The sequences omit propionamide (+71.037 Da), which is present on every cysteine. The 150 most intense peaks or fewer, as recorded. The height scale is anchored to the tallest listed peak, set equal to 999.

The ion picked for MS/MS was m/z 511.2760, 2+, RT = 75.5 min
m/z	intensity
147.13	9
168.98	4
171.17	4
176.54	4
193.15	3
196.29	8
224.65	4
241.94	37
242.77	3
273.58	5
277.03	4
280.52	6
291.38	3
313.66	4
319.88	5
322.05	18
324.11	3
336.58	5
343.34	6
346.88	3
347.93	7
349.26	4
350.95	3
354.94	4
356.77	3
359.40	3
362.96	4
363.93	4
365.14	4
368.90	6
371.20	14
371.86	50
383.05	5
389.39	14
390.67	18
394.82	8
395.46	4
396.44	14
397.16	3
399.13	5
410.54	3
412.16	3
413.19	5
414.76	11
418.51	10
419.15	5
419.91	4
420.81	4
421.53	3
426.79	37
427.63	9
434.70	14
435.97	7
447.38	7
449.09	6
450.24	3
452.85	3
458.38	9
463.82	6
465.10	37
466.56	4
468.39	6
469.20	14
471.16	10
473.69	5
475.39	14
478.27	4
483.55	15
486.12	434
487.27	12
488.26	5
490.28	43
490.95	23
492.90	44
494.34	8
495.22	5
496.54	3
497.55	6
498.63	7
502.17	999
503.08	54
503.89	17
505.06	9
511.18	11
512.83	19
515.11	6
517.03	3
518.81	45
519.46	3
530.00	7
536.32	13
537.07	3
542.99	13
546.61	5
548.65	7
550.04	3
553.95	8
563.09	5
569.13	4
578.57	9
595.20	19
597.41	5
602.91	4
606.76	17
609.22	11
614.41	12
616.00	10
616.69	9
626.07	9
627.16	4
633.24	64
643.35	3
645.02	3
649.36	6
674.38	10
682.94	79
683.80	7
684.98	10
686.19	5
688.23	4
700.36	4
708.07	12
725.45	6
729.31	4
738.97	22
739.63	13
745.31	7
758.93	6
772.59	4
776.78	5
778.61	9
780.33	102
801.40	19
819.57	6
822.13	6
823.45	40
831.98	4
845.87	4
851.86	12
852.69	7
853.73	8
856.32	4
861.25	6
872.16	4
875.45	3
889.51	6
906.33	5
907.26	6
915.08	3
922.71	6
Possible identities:
#1 QLFFPNAGK, probable, 95%
Chemical formula: C49H72N12O12
Precursor mass error: -1.8 ppm
Share of listed intensity explained: 52%
Bonds covered: 2 of 8
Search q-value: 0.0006
Protein: Substrate-binding domain-containing protein (Defa_04220, A0ABQ0E5D1)
Organism: Desulfovibrio falkowii
Observed mass: 1020.537 Da
Order not shown by the fragments: Q1-L2, P5-K9
Marked peaks: 486.12 [y5], 780.33 [y7 +FF], 241.94 [b2 +QL], 502.17 [precursor-H2O++], 487.27 [y5 isotope]

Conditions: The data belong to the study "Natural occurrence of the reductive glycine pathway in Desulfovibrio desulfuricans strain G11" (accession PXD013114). Organism of origin: Desulfovibrio falkowii. Experimental condition: strain: G11 (DSM 7057); material: cells; medium: heterotrophic (acetate/H2/CO2/sulphate); time: late exponential phase. The peptides result from digestion with trypsin. Tandem mass spectra were obtained on LTQ Orbitrap by means of CID fragmentation. Fragment masses are of low resolution, good to about 0.5 m/z.